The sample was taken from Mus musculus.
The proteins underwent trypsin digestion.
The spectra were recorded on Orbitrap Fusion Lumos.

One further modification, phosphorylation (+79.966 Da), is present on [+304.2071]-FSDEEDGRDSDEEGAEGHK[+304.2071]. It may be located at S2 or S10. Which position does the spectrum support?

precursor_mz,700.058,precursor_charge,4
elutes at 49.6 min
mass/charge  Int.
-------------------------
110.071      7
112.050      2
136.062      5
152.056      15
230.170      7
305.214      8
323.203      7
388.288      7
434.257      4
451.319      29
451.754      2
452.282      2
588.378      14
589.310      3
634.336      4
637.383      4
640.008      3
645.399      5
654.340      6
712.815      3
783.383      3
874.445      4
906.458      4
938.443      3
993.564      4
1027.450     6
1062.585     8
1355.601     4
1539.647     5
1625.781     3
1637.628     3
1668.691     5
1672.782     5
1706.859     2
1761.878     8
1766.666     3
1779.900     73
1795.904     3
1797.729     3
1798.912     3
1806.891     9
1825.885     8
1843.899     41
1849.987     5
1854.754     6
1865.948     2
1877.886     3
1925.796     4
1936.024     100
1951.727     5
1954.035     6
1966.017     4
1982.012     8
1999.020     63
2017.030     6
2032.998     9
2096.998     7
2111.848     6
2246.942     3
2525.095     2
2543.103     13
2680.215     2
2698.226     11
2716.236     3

Looking at b3 at 654.340, b6 at 1027.450 and b9 at 1355.601, the match is with S10, not with S2. S10 carries the modification: [+304.2071]-FSDEEDGRDS[+79.9663]DEEGAEGHK[+304.2071].

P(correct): 0.99
Peak assignments: 110.071 = imm(H); 305.214 = whole tag; 323.203 = y3^2; 451.319 = y1; 451.754 = y6^2; 452.282 = b1; 588.378 = y2; 645.399 = y3; 654.340 = b3; 712.815 = b10-98^2; 783.383 = b4; 1027.450 = b6; 1355.601 = b9; 1539.647 = b11-98; 1637.628 = b11; 1668.691 = b12-98; 1672.782 = y13-98; 1766.666 = b12; 1797.729 = b13-98; 1854.754 = b14-98; 1925.796 = b15-98; 2111.848 = b17-98